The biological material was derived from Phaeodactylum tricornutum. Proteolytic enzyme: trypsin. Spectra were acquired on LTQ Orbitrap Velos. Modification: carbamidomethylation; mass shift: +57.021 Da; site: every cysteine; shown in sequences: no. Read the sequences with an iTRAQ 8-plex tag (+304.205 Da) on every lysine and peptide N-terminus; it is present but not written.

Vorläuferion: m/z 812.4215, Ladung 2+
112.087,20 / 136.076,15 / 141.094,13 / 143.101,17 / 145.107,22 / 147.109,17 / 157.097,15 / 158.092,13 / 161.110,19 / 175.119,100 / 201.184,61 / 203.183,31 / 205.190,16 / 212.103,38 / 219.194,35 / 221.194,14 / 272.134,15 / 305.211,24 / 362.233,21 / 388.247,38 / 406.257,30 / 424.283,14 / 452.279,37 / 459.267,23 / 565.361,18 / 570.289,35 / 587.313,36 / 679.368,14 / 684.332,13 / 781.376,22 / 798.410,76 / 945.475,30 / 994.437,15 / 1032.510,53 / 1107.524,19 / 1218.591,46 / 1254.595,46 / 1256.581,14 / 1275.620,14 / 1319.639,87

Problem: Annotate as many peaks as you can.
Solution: 112.087: imm(R-NH3), 158.092: y1-NH3, 175.119: y1, 305.211: intact tag, 406.257: b1, 570.289: y5-NH3, 587.313: y5, 679.368: b3, 684.332: y6-NH3, 781.376: y7-NH3, 798.410: y7, 945.475: y8, 1032.510: y9, 1218.591: y10

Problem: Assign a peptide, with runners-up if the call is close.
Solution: TWSFPNPSVER
How sure: very high, 99%

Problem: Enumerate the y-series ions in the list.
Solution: y1, y5, y7, y8, y9 and y10.

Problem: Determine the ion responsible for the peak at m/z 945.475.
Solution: The peak at m/z 945.475 comes from y8, that is, the last 8 residues (FPNPSVER), charge 1+.

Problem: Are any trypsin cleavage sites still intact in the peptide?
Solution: There are none.